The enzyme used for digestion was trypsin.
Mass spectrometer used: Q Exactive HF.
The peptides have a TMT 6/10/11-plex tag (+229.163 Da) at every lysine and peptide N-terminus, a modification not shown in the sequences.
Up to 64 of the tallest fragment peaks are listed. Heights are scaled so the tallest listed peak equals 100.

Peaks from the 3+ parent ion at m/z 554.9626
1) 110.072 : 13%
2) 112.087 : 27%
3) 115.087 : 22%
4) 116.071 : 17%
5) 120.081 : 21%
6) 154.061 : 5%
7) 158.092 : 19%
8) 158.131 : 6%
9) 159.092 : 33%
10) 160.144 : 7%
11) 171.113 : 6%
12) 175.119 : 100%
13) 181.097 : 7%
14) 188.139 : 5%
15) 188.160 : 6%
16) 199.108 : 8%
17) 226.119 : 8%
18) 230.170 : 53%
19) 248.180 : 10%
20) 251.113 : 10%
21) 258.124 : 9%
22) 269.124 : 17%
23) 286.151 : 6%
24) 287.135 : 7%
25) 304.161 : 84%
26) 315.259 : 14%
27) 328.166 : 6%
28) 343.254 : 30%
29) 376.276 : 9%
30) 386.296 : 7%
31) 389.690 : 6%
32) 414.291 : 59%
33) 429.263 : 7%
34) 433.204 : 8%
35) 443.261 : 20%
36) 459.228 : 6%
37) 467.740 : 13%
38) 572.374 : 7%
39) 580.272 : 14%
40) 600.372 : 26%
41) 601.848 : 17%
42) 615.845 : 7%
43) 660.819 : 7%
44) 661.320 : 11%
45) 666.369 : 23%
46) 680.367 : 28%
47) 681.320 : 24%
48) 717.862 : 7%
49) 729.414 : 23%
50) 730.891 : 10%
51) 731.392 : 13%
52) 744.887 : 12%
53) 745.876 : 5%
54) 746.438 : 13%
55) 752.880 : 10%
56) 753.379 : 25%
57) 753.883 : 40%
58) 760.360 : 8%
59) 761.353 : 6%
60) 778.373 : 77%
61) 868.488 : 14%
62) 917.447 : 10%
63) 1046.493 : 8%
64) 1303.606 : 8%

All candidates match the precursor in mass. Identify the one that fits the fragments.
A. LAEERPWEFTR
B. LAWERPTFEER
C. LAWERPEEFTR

B, which is LAWERPTFEER.

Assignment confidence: confident, 99%
Peak annotations: immonium R-NH3 (112.087); immonium F (120.081); y1-NH3 (158.092); immonium W (159.092); int. PT-CO (171.113); y1 (175.119); int. PT-H2O (181.097); int. PT (199.108); intact tag (230.170); int. AW (258.124); y2-H2O (286.151); y2-NH3 (287.135); y2 (304.161); a1 (315.259); b1 (343.254); a2 (386.296); y6²⁺ (389.690); b2 (414.291); y3 (433.204); b5²⁺ (443.261); y7-NH3²⁺ (459.228); y7²⁺ (467.740); a3 (572.374); y4 (580.272); b3 (600.372); b8²⁺ (615.845); y10²⁺ (660.819); y10²⁺ M+1 (661.320); b9²⁺ (680.367); y5 (681.320); b4 (729.414); b10²⁺ (744.887); y6-H2O (760.360); y6-NH3 (761.353); y6 (778.373); b5-NH3 (868.488); y7-NH3 (917.447); y8-NH3 (1046.493); y10-NH3 (1303.606)